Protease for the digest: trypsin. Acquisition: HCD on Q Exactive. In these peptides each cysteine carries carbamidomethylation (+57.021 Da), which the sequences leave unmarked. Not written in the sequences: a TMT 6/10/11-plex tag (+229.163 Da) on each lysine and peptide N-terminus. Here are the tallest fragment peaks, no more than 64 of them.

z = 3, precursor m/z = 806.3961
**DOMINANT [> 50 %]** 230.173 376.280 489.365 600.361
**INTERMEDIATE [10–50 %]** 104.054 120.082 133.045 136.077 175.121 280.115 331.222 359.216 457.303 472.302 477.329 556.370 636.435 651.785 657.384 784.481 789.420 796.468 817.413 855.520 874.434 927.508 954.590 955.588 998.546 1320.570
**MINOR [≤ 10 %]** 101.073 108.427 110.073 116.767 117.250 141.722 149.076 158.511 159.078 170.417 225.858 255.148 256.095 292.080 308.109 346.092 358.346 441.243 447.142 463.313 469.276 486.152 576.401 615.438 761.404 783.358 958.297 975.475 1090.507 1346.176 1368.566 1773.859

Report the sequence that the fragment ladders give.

The 3+ precursor ion, m/z 806.3961, has neutral mass 2416.166 Da.

y ladder from the C-terminus, baseline water + proton = 19.018:
y1 376.280: +357.262 = K(+229.16)
y2 489.365: +113.085 = L/I
y3 636.435: +147.070 = F
y4 796.468: +160.033 = C(+57.02)
y5 927.508: +131.040 = M
y6 998.546: +71.038 = A
From the final y ion to the whole peptide (MH+): 1418.63 = unidentified residues

b ladder (N-terminus first), start = proton (1.007):
b1 359.216: +358.209 = E with the terminal +229.16
b2 472.302: +113.086 = L/I
b3 600.361: +128.059 = Q
b4 657.384: +57.023 = G
b5 817.413: +160.029 = C(+57.02)
b6 874.434: +57.021 = G
b8 1090.507: +216.073 = possibly D + T, or E + S (order not shown)
b10 1320.570: +230.063 = maybe D + D

Across the two ladders, b 1320.570 to the complement of y 998.546: 99.07 = V

From these steps alone: ELQGCG<216.073><230.063>VAMCFLK. Read L as L or I.

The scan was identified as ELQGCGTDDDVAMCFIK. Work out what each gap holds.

TD weighs 216.075, for the gap of 216.073.
DD weighs 230.054, for the gap of 230.063.
Peptide mass: 2416.148 Da (calculated).

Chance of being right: 99%
Annotation: 101.073: imm(Q), 104.054: imm(M), 120.082: imm(F), 133.045: imm(C(cam)), 159.078: internal GT, 230.173: whole tag, 280.115: internal CF-CO, 292.080: internal MC, 308.109: internal CF, 331.222: a1, 346.092: internal DDD, 359.216: b1, 376.280: y1, 447.142: internal TDDD, 472.302: b2, 489.365: y2, 600.361: b3, 636.435: y3, 657.384: b4, 789.420: a5, 796.468: y4, 817.413: b5, 874.434: b6, 927.508: y5, 998.546: y6, 1090.507: b8, 1320.570: b10